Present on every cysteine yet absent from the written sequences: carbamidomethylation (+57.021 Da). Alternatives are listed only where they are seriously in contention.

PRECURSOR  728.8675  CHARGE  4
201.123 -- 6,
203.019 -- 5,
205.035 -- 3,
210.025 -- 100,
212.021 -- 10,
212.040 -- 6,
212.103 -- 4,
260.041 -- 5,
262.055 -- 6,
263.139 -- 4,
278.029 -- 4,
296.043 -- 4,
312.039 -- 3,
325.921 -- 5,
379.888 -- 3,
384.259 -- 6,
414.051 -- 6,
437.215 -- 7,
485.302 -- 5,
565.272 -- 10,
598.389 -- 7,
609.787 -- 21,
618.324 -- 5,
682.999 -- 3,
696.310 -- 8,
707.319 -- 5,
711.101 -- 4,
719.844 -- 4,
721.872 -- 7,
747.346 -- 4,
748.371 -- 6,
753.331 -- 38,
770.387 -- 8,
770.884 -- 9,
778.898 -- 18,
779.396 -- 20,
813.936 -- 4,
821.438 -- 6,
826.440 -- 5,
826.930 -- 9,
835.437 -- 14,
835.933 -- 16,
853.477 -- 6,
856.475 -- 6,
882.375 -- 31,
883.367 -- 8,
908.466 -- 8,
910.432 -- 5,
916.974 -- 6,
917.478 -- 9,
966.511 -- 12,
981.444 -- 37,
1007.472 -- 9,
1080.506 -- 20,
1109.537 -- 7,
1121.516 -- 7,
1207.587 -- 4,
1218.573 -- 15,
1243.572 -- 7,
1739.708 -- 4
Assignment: KGVVTLEEGKSAENNLYVVEGMQFDR (near certain, 99%)
PTMs: none | Mass error: +0.8 ppm | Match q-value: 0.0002 | Residues whose order the peaks leave open: K1-V4, G9-N14, F24-R26
Peak identities: 201.123 int VT, 263.139 int YV, 384.259 b4, 437.215 y3, 485.302 b5, 565.272 y4, 598.389 b6, 696.310 y5, 721.872 b14++, 753.331 y6, 770.387 b15-NH3++, 770.884 b15-NH3++ M+1, 778.898 b15++, 779.396 b15++ M+1, 826.440 b16-H2O++, 826.930 b16-NH3++, 835.437 b16++, 835.933 b16++ M+1, 856.475 b8, 882.375 y7, 908.466 b17-NH3++, 916.974 b17++, 917.478 b17++ M+1, 966.511 b18++, 981.444 y8, 1080.506 y9, 1243.572 y10

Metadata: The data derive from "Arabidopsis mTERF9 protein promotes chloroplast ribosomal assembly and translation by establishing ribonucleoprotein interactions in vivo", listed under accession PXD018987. The sample derives from Arabidopsis thaliana. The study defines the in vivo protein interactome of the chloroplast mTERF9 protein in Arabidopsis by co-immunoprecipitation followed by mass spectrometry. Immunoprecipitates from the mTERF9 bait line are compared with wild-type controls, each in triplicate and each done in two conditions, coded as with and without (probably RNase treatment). Proteins were proteolysed with trypsin. Instrument: Q Exactive.